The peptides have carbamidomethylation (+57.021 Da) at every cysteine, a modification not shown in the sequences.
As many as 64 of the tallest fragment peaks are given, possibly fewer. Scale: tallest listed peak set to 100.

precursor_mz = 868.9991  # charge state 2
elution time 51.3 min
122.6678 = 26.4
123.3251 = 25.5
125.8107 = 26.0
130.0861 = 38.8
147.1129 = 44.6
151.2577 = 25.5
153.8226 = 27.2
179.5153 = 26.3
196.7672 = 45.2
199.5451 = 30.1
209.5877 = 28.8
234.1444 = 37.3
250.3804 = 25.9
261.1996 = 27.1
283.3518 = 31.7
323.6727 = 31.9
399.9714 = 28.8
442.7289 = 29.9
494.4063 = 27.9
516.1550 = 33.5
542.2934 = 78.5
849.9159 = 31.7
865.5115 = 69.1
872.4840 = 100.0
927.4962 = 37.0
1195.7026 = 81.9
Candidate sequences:
1. KPSSAAPLLPQSVQVSK: 90%
Modifications: none | Elemental formula: C77H133N21O24 | Error: +0.2 ppm | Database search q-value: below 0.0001 | Observed mass: 1735.984 Da | Stretches of unproven order: K1-A6, P7-L9, P10-V15
Fragment assignments:
130.0861  y1-NH3
147.1129  y1
234.1444  y2
542.2934  b6
865.5115  b9
872.4840  y8
1195.7026  y11

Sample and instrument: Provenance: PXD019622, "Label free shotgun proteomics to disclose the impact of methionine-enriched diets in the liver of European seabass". Taxon: Dicentrarchus labrax. Sample details: material: liver; time: 85 days of feeding. The peptides come from proteins digested with trypsin. Tandem mass spectra were obtained on Q Exactive.